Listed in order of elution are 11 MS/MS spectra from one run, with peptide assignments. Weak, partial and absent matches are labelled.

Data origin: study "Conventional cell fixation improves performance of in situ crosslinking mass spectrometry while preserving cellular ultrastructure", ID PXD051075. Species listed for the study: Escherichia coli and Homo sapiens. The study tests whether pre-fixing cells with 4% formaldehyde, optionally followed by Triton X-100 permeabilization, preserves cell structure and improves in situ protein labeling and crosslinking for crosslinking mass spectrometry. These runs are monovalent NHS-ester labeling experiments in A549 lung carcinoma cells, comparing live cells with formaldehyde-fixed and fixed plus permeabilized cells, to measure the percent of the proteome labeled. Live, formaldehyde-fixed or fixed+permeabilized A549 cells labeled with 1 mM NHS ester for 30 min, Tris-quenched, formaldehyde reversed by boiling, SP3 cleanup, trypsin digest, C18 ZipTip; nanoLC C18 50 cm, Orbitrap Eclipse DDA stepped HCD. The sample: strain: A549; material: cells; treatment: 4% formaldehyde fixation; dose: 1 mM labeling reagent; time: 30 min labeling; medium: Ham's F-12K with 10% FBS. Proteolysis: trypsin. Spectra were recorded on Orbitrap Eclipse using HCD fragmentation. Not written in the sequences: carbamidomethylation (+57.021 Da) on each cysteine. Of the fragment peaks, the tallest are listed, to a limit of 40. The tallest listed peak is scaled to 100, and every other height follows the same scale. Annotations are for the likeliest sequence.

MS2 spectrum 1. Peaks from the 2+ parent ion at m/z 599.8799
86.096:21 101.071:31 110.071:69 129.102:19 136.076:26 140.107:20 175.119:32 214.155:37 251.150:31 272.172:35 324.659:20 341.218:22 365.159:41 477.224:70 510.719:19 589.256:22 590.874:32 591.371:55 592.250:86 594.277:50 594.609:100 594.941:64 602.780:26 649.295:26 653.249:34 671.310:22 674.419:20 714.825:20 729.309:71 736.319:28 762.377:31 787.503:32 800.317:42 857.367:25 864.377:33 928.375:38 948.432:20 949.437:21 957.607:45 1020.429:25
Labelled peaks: y5 at 674.42, y6 +I at 787.50, y8 +GI at 957.61, y1-H2O at 129.10, a1 at 101.07, a2 at 214.16, p-H2O^2 at 590.87, p-NH3^2 at 591.37, immonium L/I at 86.10
Best hit: QIGIIKTNK[Propionyl]K
Chance of being right: 0.20
Close rivals: QIGIIK[Propionyl]TNKK (prob. 0.20)
Measured neutral mass: 1197.745 Da

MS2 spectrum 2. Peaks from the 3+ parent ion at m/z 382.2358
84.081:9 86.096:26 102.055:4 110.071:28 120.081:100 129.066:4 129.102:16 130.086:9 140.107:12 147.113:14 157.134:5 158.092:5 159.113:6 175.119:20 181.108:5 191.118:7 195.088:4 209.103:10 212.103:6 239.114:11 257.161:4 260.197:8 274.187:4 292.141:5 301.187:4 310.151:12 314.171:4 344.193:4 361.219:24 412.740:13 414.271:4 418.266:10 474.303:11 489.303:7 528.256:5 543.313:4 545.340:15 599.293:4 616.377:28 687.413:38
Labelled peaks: y1 +K at 147.11, y2 +L at 260.20, y4 +SA at 418.27, y5 +A at 489.30, b3 +TKK[Propionyl] at 414.27, b4 +E at 543.31, y1-H2O at 129.10, y1-NH3 at 130.09, immonium K-NH3 at 84.08, immonium L/I at 86.10, immonium E at 102.06
Best hit: TKK[Propionyl]ELASALK
Chance of being right: 0.60
Close rivals: TK[Propionyl]KELASALK (prob. 0.15)
Measured neutral mass: 1143.686 Da

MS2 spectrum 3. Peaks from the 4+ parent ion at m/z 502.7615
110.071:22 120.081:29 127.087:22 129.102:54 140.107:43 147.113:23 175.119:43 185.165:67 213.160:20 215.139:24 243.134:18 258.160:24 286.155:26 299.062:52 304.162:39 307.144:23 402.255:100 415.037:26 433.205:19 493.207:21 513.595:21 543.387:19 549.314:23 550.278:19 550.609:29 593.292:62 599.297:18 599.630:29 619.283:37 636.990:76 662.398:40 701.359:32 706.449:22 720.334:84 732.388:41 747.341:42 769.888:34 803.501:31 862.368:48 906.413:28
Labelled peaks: y1 +R at 175.12, y2 +E at 304.16, y3 +E at 433.21, y4 +W at 619.28, y5 +Q at 747.34, y6 +D at 862.37, y10^2 at 701.36, y11^2 +H at 769.89, y11^3 at 513.60, y13^3 +EQ at 599.30, y14^3 +L at 636.99, b2 +VL at 213.16, a2 at 185.17, HK[Propionyl]LN internal at 549.31, immonium H at 110.07, y13^3 iso1 at 599.63
Best hit: VLEQHK[Propionyl]LNKDQWEER
Chance of being right: 0.50
Close rivals: VLEQHKLNK[Propionyl]DQWEER (prob. 0.40)
Measured neutral mass: 2007.017 Da

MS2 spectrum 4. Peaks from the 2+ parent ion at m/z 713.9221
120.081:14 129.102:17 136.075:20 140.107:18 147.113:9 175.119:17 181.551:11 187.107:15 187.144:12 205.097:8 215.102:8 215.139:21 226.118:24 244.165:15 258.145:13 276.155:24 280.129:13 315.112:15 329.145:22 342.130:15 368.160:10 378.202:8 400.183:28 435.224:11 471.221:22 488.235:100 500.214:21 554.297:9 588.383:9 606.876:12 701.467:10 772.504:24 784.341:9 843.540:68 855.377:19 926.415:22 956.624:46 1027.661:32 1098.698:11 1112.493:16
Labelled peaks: y1 +R at 175.12, y4 +KTK[Propionyl] at 588.38, y5 +I at 701.47, y6 +A at 772.50, y7 +A at 843.54, y8 +I at 956.62, y9 +A at 1027.66, y10 +A at 1098.70, y11^2 +N at 606.88, b2 +DV at 215.10, b3 +N at 329.15, b4 +A at 400.18, b5 +A at 471.22, a2 at 187.11
Best hit: DVNAAIAAIKTK[Propionyl]R
Chance of being right: 0.50
Close rivals: DVNAAIAAIK[Propionyl]TKR (prob. 0.40)
Measured neutral mass: 1425.830 Da

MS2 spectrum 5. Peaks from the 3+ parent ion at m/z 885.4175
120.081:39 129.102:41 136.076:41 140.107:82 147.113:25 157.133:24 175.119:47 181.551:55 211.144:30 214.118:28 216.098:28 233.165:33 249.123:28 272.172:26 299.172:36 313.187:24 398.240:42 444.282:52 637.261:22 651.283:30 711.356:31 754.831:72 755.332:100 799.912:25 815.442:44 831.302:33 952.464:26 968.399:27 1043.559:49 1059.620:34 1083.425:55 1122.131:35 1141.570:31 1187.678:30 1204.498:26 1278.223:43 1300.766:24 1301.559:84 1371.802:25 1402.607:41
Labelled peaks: y1 +K at 147.11, y9 at 1204.50, y10 +P at 1301.56, y10^2 at 651.28, y11 +T at 1402.61, y1-H2O at 129.10, b5-NH3 at 637.26, immonium F at 120.08, immonium Y at 136.08
Best hit: QFSQYIK[Propionyl]NSVTPDMMEEMYKK selected as M+1
Chance of being right: 0.40
Close rivals: none found
Measured neutral mass: 2653.231 Da (M+1 peak)

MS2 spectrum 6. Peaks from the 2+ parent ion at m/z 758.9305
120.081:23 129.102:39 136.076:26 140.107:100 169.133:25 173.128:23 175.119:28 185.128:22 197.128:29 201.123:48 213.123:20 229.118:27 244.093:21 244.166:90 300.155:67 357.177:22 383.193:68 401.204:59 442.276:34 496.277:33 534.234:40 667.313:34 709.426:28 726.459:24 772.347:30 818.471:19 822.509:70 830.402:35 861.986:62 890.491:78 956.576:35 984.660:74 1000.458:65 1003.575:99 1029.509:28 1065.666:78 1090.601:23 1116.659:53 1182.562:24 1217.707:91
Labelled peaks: y1 +R at 175.12, y6 at 890.49, y7 +I at 1003.58, y8 +I at 1116.66, y9 +T at 1217.71, b2 +DK[Propionyl] at 300.16, b3 +T at 401.20, b3-H2O at 383.19, b4-H2O at 496.28
Best hit: DK[Propionyl]TIIMWK[Propionyl]LTR
Chance of being right: 0.90
Close rivals: none found
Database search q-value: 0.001
Measured neutral mass: 1515.846 Da

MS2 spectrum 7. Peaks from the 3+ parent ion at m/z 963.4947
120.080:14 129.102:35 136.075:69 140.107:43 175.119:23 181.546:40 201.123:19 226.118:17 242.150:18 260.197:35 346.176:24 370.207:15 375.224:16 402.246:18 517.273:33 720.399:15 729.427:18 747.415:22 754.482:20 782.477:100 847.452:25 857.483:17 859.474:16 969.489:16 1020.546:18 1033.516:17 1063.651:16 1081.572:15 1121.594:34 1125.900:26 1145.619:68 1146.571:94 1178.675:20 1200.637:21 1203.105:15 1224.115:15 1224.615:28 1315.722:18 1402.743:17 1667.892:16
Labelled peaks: nothing assigned
Best hit: unassigned
Measured neutral mass: 2887.462 Da

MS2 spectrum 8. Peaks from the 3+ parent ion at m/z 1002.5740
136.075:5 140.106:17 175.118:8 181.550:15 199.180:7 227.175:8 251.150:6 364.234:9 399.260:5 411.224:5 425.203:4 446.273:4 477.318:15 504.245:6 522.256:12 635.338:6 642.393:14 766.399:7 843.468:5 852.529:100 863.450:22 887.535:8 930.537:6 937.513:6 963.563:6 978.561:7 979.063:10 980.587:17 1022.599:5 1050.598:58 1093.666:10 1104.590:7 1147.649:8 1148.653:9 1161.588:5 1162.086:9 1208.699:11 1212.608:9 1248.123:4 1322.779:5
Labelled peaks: y1 +R at 175.12, y4 +SAL at 446.27, y6 +PV at 642.39, y8 +PL at 852.53, y9 +Q at 980.59, y10 +L at 1093.67, y11 +D at 1208.70, y18^2 at 978.56, b2 +HL at 251.15, b3 +I at 364.23, b4 +L at 477.32, b7 +PEK[Propionyl] at 887.54, b8 +Y at 1050.60, b9 +P at 1147.65, y9-NH3 at 963.56, a8 at 1022.60, LI-CO internal at 199.18, LI internal at 227.18, PEK[Propionyl] internal at 411.22, PPTE internal at 425.20, PPPTE internal at 522.26, PPPTEL internal at 635.34, immonium Y at 136.08, y18^2 iso1 at 979.06, b9 iso1 at 1148.65
Best hit: HLILPEK[Propionyl]YPPPTELLDLQPLPVSALR
Chance of being right: 0.90
Close rivals: none found
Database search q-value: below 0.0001
Measured neutral mass: 3004.700 Da

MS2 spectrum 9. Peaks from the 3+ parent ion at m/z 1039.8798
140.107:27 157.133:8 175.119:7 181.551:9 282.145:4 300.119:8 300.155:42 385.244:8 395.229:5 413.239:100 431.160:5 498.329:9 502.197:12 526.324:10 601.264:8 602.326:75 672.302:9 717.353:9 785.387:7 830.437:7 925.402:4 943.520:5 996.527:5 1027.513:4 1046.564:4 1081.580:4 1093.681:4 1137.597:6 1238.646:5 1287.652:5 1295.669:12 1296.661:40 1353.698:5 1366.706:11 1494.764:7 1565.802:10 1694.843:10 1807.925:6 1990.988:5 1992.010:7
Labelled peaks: y1 +R at 175.12, y6 at 602.33, y7 +D at 717.35, y8 +I at 830.44, y9 +I at 943.52, y11 +GH at 1137.60, y12 +T at 1238.65, y13 +G at 1295.67, y14 +A at 1366.71, y15 +Q at 1494.76, y16 +A at 1565.80, y17 +E at 1694.84, y18 +L at 1807.93, y20^2 +AL at 996.53, y22^2 +AV at 1081.58, y26^2 at 1296.66, b2 +K[Propionyl]D at 300.16, b3 +L at 413.24, b4 +L at 526.32, b9 at 1027.51, y26-H2O^2 at 1287.65, b2-H2O at 282.15, b3-H2O at 395.23, a1 at 157.13, a3 at 385.24, a4 at 498.33, PSD internal at 300.12, PSDM internal at 431.16, PSDMA internal at 502.20, PSDMAV internal at 601.26
Best hit: K[Propionyl]DLLPSDMAVALLEAQAGTGHIIDPATSAR
Chance of being right: 0.75
Close rivals: [Propionyl]-KDLLPSDMAVALLEAQAGTGHIIDPATSAR (prob. 0.15)
Measured neutral mass: 3116.618 Da

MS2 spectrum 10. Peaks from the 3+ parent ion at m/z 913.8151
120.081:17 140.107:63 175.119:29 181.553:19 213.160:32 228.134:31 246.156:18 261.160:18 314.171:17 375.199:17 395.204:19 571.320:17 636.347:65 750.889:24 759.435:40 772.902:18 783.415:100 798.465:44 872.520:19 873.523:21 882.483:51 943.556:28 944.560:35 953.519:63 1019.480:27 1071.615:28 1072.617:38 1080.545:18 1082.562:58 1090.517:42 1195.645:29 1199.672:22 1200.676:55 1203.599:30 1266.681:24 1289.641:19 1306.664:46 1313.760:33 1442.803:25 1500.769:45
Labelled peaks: y1 +R at 175.12, y3 +YG at 395.20, y5 +GK[Propionyl] at 636.35, y6 +F at 783.42, y7 +V at 882.48, y8 +A at 953.52, y9 +E at 1082.56, y10 +L at 1195.65, y11 +A at 1266.68, b2 +LF at 261.16, b12 at 1289.64, b14^2 +K[Propionyl]A at 772.90, LN internal at 228.13, EK[Propionyl] internal at 314.17, immonium F at 120.08
Best hit: LFIGGLNTETNEK[Propionyl]ALEAVFGK[Propionyl]YGR
Chance of being right: 0.40
Close rivals: none found
Measured neutral mass: 2738.423 Da

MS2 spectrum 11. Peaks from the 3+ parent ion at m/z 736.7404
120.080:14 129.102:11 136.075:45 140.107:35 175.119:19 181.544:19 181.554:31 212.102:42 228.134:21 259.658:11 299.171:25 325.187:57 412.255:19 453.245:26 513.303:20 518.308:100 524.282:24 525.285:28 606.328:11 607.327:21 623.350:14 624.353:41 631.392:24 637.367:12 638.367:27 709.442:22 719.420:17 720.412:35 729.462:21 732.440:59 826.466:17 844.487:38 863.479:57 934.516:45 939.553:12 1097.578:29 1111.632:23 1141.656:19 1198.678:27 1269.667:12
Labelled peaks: y1 +R at 175.12, y4 +PFV at 518.31, y4^2 at 259.66, y5 +I at 631.39, y6 +T at 732.44, y7 +M at 863.48, y8 +A at 934.52, y9 +Y at 1097.58, y11 +TA at 1269.67, b5 at 513.30, b7 +EK[Propionyl] at 826.47, b8 +L at 939.55, b10 +TA at 1111.63, immonium F at 120.08, immonium Y at 136.08
Best hit: DKGLVEK[Propionyl]LTAYAMTIPFVR
Chance of being right: 0.90
Close rivals: none found
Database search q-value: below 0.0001
Measured neutral mass: 2207.199 Da